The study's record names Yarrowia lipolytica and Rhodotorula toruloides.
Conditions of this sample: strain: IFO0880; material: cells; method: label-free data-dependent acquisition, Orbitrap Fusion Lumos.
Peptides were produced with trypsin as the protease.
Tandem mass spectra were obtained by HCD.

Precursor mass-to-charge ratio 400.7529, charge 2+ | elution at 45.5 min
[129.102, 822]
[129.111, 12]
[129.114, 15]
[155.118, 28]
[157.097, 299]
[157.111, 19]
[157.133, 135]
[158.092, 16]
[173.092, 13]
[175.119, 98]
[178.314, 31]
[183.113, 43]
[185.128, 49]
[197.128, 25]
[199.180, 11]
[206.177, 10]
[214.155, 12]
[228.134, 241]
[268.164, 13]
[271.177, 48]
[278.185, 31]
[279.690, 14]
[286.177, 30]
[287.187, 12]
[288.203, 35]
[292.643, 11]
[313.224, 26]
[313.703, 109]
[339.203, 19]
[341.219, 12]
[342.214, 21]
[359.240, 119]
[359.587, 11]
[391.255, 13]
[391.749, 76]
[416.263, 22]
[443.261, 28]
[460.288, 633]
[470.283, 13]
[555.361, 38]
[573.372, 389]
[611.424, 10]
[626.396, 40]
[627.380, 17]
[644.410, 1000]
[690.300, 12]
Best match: GVALTALR
Estimated probability: 0.99
Modified residues: none
Formula: C35H65N11O10
Bond coverage: 6 of 7
Observed mass: 799.491 Da
Fragment ions:
ion	m/z
a2	129.102
imm. R	129.114
b2	157.097
int(AL-CO)	157.133
y1-NH3	158.092
int(TA)	173.092
y1	175.119
int(AL)	185.128
b3	228.134
int(ALT-H2O)	268.164
y2-NH3	271.177
y5-H2O^2	278.185
int(ALT)	286.177
y5^2	287.187
y2	288.203
a4	313.224
y6-H2O^2	313.703
b4	341.219
y3-NH3	342.214
y3	359.240
precursor-H2O^2	391.749
y4-NH3	443.261
y4	460.288
y5-H2O	555.361
y5	573.372
y6-NH3	627.380
y6	644.410